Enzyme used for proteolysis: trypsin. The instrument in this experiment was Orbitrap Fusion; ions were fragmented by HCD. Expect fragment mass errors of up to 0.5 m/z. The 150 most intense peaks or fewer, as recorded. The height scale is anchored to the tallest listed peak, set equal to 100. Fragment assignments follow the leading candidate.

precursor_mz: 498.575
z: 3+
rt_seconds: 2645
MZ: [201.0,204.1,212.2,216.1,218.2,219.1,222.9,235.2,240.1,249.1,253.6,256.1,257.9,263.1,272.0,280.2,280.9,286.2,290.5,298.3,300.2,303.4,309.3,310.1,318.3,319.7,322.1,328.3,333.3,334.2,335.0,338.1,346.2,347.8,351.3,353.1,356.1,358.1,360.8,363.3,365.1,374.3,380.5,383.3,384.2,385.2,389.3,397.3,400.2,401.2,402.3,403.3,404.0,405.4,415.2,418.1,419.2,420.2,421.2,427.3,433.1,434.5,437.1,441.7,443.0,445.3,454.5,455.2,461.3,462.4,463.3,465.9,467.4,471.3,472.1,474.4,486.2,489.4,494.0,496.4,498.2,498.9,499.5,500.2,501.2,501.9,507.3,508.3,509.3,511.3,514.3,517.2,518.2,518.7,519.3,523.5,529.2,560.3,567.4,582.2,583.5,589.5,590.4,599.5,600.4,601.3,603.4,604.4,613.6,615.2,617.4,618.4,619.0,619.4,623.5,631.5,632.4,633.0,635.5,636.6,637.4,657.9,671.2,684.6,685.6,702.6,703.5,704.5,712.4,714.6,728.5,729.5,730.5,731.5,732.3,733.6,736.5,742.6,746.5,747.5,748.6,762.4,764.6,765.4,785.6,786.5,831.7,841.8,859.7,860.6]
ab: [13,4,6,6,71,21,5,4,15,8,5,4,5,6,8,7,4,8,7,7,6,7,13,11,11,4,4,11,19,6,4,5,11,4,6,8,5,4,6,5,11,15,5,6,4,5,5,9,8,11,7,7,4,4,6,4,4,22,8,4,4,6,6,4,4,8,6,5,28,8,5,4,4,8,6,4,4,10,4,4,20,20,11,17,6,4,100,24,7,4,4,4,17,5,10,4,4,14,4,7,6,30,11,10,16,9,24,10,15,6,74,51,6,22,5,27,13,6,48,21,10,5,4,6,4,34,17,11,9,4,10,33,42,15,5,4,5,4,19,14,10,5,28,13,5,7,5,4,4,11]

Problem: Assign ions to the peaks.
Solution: y2 218.2 | y3 333.3 | y4 420.2 | y5 507.3 | y6 635.5 | y6++ 318.3 | b3 298.3 | b4 445.3 | b5 560.3 | b6 617.4 | b7 730.5 | b7-H2O 712.4 | y4 iso1 421.2 | y5 iso1 508.3 | y6 iso1 636.6 | b7 iso1 731.5

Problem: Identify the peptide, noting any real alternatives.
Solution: VPTFDGLEQSSDAK (confidence 0.99)

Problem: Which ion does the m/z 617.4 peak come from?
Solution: The ion at m/z 617.4 is b6, corresponding to the first 6 residues (VPTFDG), charge 1+.